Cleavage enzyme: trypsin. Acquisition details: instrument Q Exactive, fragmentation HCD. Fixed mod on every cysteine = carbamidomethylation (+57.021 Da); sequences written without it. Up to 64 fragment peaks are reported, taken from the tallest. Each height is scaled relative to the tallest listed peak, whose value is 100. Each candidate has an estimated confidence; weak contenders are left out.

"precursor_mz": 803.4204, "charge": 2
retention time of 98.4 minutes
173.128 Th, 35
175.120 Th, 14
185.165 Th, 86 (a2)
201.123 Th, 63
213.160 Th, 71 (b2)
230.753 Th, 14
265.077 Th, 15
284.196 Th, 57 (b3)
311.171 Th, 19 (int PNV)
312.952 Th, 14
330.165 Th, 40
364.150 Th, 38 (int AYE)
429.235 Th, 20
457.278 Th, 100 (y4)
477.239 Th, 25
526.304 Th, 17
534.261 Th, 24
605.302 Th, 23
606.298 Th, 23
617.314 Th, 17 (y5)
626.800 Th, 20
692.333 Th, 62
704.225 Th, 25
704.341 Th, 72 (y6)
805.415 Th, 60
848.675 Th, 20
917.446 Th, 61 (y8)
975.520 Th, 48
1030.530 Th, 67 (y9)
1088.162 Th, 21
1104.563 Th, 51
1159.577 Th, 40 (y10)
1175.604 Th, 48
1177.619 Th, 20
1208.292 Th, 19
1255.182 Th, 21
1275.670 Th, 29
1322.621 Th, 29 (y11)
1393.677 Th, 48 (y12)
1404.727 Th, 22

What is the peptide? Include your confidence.
1. IVAYELNVSCPNVK (85%)
2. IVAYEINVSCPNVK (10%)
Mass alone cannot separate the I and L versions.
Probably co-isolated: TVEVAEGILSAGSSRQ [z=2] - b2 at 201.123 | b3 at 330.165 | b4 at 429.235 | y4 at 477.239 | y5 at 534.261 | y6 at 605.302 | y7 at 692.333 | y8 at 805.415 | y10 at 975.520 | y11 at 1104.563 | y12 at 1175.604